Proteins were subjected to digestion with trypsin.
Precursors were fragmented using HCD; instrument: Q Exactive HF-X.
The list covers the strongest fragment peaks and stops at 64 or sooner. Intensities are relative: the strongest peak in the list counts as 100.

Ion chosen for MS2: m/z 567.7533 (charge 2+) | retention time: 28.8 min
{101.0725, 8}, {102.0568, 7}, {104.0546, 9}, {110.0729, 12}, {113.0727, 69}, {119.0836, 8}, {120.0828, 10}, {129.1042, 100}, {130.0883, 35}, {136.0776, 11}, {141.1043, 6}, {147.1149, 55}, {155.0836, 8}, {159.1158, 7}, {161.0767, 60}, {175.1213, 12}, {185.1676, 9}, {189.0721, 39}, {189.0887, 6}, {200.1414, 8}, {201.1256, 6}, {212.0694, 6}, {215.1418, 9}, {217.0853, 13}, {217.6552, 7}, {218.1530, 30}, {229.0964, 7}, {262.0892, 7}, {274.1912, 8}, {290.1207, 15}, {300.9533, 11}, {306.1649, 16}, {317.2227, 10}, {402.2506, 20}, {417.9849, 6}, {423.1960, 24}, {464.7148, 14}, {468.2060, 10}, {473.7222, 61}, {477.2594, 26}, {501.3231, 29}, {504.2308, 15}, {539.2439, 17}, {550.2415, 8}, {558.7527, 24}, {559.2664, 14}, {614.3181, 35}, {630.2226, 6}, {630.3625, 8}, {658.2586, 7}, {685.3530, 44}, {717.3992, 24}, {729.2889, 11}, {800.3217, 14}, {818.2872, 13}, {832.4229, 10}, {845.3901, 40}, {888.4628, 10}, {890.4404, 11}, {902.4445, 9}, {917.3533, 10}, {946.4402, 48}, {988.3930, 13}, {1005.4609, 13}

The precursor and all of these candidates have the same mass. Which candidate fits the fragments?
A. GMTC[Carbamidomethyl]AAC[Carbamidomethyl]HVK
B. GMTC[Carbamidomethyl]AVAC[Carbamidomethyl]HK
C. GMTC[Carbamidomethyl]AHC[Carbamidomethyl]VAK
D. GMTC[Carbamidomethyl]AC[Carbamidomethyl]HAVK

Selected: C, GMTC[Carbamidomethyl]AHC[Carbamidomethyl]VAK. b and y ions with a match: 11 for A, 11 for B, 15 for C and 13 for D.

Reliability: 0.99
Ion assignments:
y1-H2O 129.1042
y8++ 473.7222
a2 161.0767
y1 147.1149
y8 946.4402
y6 685.3530
y7 845.3901
b2 189.0721
y5 614.3181
y1-NH3 130.0883
y2 218.1530
y4 477.2594
y7++ 423.1960
precursor-H2O++ 558.7527
y9++ 539.2439
b3 290.1207
y8-H2O++ 464.7148
b7 818.2872
b9 988.3930
H immonium 110.0729
b8 917.3533
y3 317.2227
internal AHC[Carbamidomethyl]V 468.2060
M immonium 104.0546
y2-H2O 200.1414
b6 658.2586
internal TC[Carbamidomethyl] 262.0892
y2-NH3 201.1256